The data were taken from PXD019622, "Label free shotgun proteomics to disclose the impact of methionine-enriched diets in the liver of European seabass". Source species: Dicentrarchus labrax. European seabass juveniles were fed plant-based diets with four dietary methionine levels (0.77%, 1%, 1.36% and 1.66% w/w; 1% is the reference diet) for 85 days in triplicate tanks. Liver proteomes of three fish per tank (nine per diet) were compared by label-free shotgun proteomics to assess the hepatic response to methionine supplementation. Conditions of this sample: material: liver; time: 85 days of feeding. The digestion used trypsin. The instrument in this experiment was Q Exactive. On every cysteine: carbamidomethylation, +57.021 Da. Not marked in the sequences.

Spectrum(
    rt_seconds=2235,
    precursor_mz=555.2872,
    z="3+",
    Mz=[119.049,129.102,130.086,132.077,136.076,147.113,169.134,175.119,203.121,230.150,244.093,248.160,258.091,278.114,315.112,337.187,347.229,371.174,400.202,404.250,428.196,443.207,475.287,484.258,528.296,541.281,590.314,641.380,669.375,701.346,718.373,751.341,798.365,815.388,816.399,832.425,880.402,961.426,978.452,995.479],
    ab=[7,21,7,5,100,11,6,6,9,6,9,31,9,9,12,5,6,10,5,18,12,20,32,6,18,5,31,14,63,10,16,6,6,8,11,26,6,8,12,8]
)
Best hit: KGPCIIYNQDAGVTK
Estimated confidence: very high, 99%
Precursor mass error: -0.1 ppm | Explained intensity: 83% | Backbone bonds with an ion: 9 of 14 | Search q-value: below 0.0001 | Protein: Ribosomal protein L4 (rpl4, A0A8C4DWV1) | Location: 195-209 | Species: Dicentrarchus labrax
Peak identities:
147.113 y_1
248.160 y_2
347.229 y_3
404.250 y_4
475.287 y_5
590.314 y_6
718.373 y_7
995.479 y_9
443.207 b_4
669.375 b_6
129.102 y_1-H2O
130.086 y_1-NH3
230.150 y_2-H2O
701.346 y_7-NH3
815.388 y_8-NH3
978.452 y_9-NH3
641.380 a_6
832.425 precursor^2
244.093 QD internal
258.091 PC internal
278.114 YN internal
315.112 GPC internal
371.174 PCI internal
428.196 GPCI internal
484.258 PCII internal
136.076 Y immonium